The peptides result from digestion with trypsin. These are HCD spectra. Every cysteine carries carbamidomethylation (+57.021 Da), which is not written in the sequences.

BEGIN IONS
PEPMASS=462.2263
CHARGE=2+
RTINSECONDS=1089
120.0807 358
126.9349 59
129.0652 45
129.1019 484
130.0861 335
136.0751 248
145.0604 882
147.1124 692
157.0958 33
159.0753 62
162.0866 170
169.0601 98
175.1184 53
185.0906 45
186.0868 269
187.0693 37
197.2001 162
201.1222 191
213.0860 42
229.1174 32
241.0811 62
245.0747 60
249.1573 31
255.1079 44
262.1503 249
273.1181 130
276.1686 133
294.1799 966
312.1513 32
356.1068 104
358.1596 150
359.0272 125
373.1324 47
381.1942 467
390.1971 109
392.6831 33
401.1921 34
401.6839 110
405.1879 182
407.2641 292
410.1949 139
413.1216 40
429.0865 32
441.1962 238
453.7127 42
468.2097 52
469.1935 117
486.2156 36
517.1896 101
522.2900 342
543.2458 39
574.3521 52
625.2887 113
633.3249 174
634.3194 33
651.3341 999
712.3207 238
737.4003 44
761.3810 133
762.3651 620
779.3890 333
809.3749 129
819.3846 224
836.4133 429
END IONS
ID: SGQEDIFK (prob. 99%)
PTMs: none
Formula: C40H62N10O15
Calculated mass: 922.4396 Da
Precursor error: -1.7 ppm
Matched intensity: 75%
Cleavages seen: 7 of 7
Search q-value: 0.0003
Neutral mass: 922.438 Da
Stretches of unproven order: none
Peaks accounted for: 147.1124: y1, 294.1799: y2, 407.2641: y3, 522.2900: y4, 651.3341: y5, 779.3890: y6, 390.1971: y6(2+), 836.4133: y7, 145.0604: b2, 273.1181: b3, 517.1896: b5, 129.1019: y1-18, 130.0861: y1-17, 276.1686: y2-18, 633.3249: y5-18, 761.3810: y6-18, 762.3651: y6-17, 381.1942: y6-18(2+), 819.3846: y7-17, 410.1949: y7-17(2+), 255.1079: b3-18, 453.7127: precursor-17(2+), 186.0868: int. GQ, 201.1222: int. DI-28, 229.1174: int. DI, 245.0747: int. ED, 358.1596: int. EDI, 373.1324: int. QED, 486.2156: int. QEDI, 120.0807: Imm-F